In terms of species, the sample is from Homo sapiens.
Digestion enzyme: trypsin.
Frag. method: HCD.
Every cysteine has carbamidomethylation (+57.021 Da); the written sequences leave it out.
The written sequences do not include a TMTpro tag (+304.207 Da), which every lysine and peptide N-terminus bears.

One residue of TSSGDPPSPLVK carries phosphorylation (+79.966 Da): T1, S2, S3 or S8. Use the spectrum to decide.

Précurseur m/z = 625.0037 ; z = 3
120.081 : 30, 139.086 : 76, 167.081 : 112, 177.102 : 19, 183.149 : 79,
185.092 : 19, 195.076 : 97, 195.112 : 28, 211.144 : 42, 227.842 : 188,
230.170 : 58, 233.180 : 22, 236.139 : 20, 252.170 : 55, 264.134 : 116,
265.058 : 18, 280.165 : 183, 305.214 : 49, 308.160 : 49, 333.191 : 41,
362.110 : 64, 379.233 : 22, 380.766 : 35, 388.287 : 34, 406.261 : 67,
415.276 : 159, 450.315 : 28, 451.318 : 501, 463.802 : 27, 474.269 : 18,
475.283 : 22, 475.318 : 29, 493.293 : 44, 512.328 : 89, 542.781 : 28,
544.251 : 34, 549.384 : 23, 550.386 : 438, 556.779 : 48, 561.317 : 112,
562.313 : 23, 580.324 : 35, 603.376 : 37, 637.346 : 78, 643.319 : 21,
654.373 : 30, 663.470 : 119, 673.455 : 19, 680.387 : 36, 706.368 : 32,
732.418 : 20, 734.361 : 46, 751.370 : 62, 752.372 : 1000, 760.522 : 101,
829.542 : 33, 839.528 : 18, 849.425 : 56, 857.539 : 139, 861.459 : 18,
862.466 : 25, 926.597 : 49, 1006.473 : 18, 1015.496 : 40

S8 accounts for y7++ at 561.317, b4+ at 637.346 and b5+ at 752.372, which S3 cannot do. The assignment to S8 agrees with y7++ at 561.317, b4+ at 637.346 and b5+ at 752.372, while the assignment to S2 does not. The modification must be on S8, not on T1, to fit y7++ at 561.317, b4+ at 637.346 and b5+ at 752.372. The modification is placed on S8, which gives TSSGDPPS[Phospho]PLVK.

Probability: 99%
Marked peaks: b5+ (752.37) | y1+ (451.32) | y2+ (550.39) | y5-H3PO4++ (415.28) | y3+ (663.47) | y7++ (561.32) | y4+ (760.52) | y7-H3PO4++ (512.33) | internal-PL-CO (183.15) | b4+ (637.35) | b1+ (406.26) | internal-PPS[Phospho] (362.11) | b6+ (849.43) | intact tag (305.21) | y6-H3PO4+ (926.60) | b2+ (493.29) | internal-PL (211.14) | b8-H3PO4+ (1015.50) | b3+ (580.32) | y4++ (380.77) | y5-H3PO4+ (829.54) | internal-PP (195.11) | y6-H3PO4++ (463.80) | b3-H2O+ (562.31) | b2-H2O+ (475.28) | internal-PS[Phospho] (265.06)